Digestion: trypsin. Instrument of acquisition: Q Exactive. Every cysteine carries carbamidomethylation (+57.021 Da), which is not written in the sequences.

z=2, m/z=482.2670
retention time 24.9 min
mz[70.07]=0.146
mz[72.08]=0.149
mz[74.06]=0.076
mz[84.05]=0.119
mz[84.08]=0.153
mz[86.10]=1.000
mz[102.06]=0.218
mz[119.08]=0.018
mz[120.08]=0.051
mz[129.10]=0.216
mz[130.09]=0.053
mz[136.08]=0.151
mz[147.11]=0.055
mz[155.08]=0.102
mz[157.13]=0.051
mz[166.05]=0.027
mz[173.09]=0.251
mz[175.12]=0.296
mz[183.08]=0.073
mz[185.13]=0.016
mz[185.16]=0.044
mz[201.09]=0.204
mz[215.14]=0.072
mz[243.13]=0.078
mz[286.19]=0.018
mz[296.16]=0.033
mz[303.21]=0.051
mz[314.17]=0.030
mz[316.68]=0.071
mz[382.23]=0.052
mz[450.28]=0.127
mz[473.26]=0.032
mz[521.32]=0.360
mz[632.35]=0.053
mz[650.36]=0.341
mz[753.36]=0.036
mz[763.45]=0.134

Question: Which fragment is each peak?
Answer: 175.12 y(1) +R, 303.21 y(2) +K, 450.28 y(3) +F, 521.32 y(4) +A, 650.36 y(5) +E, 763.45 y(6) +L, 382.23 y(6)++, 201.09 b(2) +EA, 314.17 b(3) +L, 286.19 y(2)-NH3, 632.35 y(5)-H2O, 316.68 y(5)-H2O++, 183.08 b(2)-H2O, 296.16 b(3)-H2O, 102.06 a(1), 173.09 a(2), 473.26 precursor-H2O++, 157.13 int. AL-CO, 185.13 int. AL, 215.14 int. LE-CO, 243.13 int. LE, 84.05 imm E-H2O, 84.08 imm K-NH3, 86.10 imm L/I, 120.08 imm F

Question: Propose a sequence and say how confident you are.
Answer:
1. EALEAFKR, 99%